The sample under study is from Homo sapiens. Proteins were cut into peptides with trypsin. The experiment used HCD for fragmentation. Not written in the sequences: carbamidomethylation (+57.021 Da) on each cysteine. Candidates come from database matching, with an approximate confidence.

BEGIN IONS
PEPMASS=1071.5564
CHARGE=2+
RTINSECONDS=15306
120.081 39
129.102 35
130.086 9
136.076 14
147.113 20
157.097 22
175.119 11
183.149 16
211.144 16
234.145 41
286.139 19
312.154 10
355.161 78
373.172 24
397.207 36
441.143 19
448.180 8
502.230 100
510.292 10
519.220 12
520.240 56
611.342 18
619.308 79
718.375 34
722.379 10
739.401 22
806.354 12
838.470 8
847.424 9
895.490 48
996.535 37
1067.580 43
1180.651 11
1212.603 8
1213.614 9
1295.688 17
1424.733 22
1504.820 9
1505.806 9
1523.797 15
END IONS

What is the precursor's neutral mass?
2141.098 Da = 2 × (m/z − 1.00728).

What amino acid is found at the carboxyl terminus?
Lysine (K).

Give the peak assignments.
[(502.230, "b(4)-H2O"), (619.308, "b(5)"), (355.161, "b(3)-H2O"), (520.240, "b(4)"), (895.490, "y(8)"), (1067.580, "y(10)"), (234.145, "y(2)"), (120.081, "Imm-F"), (996.535, "y(9)"), (397.207, "y(3)"), (129.102, "a(1)"), (718.375, "b(6)"), (373.172, "b(3)"), (739.401, "y(6)"), (157.097, "b(1)"), (1424.733, "y(13)"), (147.113, "y(1)"), (286.139, "b(2)"), (611.342, "y(5)"), (1295.688, "y(12)"), (1523.797, "y(14)"), (136.076, "Imm-Y"), (1180.651, "y(11)"), (722.379, "y(6)-NH3"), (510.292, "y(4)"), (130.086, "y(1)-NH3"), (847.424, "b(7)"), (838.470, "y(7)")]

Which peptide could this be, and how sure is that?
(carb)-IESFVVEDIATGVQTLYSK
Confidence in the match: 0.99

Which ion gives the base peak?
For m/z 502.230, the assignment is b(4)-H2O: the first 4 residues (IESF), charge 1+ after loss of water.

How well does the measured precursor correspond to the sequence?
The mass error is +4.2 ppm, as the calculated m/z is 1071.5519.

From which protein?
Antiviral innate immune response receptor RIG-I (RIGI, O95786), residues 889 to 907.